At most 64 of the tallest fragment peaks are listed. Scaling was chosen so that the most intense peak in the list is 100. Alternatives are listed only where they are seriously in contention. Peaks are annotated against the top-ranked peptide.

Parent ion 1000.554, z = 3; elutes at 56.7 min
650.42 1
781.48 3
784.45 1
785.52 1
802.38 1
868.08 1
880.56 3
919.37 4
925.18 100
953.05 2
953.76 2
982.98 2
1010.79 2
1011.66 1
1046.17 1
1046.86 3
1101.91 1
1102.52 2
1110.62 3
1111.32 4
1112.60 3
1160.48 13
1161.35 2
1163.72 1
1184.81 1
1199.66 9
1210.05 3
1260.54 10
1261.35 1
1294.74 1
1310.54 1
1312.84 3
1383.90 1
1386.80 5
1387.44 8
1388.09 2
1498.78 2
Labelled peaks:
880.56 b25+++
1110.62 y20++
1160.48 y21++
1210.05 y22++
1260.54 y23++
1386.80 y26++
Plausible peptides:
  NIPGVTVVEAN(deam)GINVLDVVNHEKLLITK (prob. 0.70)
  NIPGVTVVEANGINVLDVVN(deam)HEKLLITK (prob. 0.10)
  anything else (prob. 0.20)

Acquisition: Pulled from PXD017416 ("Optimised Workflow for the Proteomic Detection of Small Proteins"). The biological material was derived from Bacillus subtilis subsp. subtilis str. 168. Experimental condition: strain: 168 trp+; material: cells (intracellular proteins); extract: Arg-C digest; method: LTQ Orbitrap Elite, CID. For these spectra the fragmentation method was CID. Fragment m/z values are accurate only to about 0.5.